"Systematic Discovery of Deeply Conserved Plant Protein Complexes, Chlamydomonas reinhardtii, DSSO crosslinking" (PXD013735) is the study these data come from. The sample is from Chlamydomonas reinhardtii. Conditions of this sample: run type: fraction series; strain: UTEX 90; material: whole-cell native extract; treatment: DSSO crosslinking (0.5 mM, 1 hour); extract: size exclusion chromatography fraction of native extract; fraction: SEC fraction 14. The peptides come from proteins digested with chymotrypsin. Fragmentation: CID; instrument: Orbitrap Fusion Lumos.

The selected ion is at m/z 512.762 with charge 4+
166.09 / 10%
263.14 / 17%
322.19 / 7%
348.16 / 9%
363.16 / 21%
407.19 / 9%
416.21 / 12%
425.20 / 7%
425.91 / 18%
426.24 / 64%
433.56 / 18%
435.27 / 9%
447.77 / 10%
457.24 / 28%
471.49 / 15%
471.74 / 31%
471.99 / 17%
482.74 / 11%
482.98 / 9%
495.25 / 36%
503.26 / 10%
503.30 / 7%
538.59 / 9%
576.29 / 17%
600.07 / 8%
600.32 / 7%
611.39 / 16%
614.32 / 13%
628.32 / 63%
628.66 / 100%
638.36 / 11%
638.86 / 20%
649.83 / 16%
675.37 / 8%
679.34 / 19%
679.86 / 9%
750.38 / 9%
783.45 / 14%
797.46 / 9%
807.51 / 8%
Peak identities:
mz,ion
166.09,y(1) +F
322.19,y(2) +R
435.27,y(3) +I
679.34,y(5) +DE
750.38,y(6) +A
614.32,b(13)^2
649.83,b(14)^2 +A
433.56,b(14)^3
457.24,b(15)^3 +A
538.59,b(17)^3 +DE
576.29,b(18)^3 +I
628.32,b(19)^3 +R
628.66,b(19)^3 isotope
Best match: ARHPGVDPSAPAAAADEIRF (strong, 90%)
PTMs: none | Explained intensity: 43% | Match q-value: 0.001 | Organism: Chlamydomonas reinhardtii | Stretches of unproven order: A1-A13, D16-E17